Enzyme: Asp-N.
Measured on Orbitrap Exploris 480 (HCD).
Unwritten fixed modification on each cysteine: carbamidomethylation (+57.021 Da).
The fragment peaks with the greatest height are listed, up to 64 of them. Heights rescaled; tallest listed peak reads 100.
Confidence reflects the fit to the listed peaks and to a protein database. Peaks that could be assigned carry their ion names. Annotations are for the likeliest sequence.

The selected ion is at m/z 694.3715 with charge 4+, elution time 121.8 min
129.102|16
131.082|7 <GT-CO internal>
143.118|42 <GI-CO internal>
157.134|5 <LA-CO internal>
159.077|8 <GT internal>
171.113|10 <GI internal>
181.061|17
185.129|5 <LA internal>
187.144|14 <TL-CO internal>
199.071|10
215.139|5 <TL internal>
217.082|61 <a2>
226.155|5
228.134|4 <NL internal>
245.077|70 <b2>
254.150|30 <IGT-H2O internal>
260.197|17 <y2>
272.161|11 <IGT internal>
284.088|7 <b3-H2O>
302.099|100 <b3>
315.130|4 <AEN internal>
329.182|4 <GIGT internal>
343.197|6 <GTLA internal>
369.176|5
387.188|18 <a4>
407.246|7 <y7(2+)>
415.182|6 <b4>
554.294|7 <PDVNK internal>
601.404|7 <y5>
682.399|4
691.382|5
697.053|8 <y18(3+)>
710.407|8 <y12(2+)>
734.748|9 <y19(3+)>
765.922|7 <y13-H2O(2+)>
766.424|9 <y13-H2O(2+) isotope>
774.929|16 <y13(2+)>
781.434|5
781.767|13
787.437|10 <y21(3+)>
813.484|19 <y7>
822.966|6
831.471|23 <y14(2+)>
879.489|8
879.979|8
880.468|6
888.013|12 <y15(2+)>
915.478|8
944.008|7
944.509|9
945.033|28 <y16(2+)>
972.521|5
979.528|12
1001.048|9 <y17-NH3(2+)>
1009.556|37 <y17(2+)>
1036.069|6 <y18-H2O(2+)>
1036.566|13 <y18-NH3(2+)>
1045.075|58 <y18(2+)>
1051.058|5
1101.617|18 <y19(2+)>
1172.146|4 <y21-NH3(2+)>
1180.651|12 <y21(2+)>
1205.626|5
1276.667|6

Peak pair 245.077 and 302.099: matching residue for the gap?
gap=57.022; residue=glycine (G); residue mass=57.021

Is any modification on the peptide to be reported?
Negative.

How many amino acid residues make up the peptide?
Residues: 25.

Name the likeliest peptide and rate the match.
DEGIGTLAENLLEALREHPDVNKKI
Match confidence: 99%